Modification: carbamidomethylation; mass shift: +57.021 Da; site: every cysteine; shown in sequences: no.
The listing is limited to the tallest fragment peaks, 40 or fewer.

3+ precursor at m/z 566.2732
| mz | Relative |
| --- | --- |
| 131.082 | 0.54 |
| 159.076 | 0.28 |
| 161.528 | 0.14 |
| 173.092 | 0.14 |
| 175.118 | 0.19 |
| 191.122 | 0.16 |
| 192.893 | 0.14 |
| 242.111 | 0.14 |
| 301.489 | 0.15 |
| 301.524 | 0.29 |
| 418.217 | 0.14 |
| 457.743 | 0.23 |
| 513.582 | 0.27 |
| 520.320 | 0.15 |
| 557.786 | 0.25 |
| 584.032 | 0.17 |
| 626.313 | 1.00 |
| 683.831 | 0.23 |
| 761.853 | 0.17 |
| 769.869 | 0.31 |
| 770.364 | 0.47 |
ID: SATADHAEERTNPAAR [fairly confident, 90%]
Modified residues: none
Molecular formula: C67H109N25O27
Share of listed intensity explained: 67%
From protein: DUF3052 domain-containing protein (OGH68_10710, A0ABY6I4L4)
Taxon: Streptomyces peucetius
Order not shown by the fragments: S1-A2, T3-A4, A7-E8, E9-A15
Matched peaks: [(131.082, "a_2"), (159.076, "b_2"), (173.092, "internal-AT"), (175.118, "y_1"), (242.111, "b_3-H2O"), (457.743, "y_8^2+"), (513.582, "y_14^3+"), (557.786, "y_10^2+"), (626.313, "y_11^2+"), (683.831, "y_12^2+"), (761.853, "b_15^2+"), (769.869, "y_14^2+")]

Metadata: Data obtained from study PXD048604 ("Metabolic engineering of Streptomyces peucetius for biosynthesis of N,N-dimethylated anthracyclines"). Taxonomy: Streptomyces peucetius subsp. caesius. Protease: trypsin. Fragmentation: HCD; instrument: Q Exactive HF.